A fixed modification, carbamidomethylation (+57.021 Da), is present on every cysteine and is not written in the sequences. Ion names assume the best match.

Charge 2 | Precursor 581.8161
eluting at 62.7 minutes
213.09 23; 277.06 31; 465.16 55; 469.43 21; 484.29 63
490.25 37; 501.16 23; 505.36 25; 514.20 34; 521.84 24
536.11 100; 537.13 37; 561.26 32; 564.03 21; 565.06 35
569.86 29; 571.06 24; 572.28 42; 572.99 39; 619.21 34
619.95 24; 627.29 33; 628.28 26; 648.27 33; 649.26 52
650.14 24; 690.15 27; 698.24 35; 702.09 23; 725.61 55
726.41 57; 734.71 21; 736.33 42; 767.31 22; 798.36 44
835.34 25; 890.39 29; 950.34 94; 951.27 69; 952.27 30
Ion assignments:
- y4, 465.16
- y5, 536.11
- y6, 649.26
- y7, 835.34
- y8, 950.34
- b2, 213.09
- b4, 514.20
- b5, 627.29
- b6, 698.24
- p-H2O 2+, 572.99
- y5 isotope, 537.13
- y6 isotope, 650.14
- y8 isotope, 951.27
Peptide matches:
- IVDWLAGNFK: high, 99%
PTMs: none | Chemical formula: C56H83N13O14 | Bonds covered: 5 of 9 | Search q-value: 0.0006 | Precursor neutral mass: 1161.618 Da | Order not fixed by the main ion series: I1-V2, G7-K10

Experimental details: The digestion used trypsin. The technique used to fragment the peptides was CID. Fragment m/z values are accurate only to about 0.5.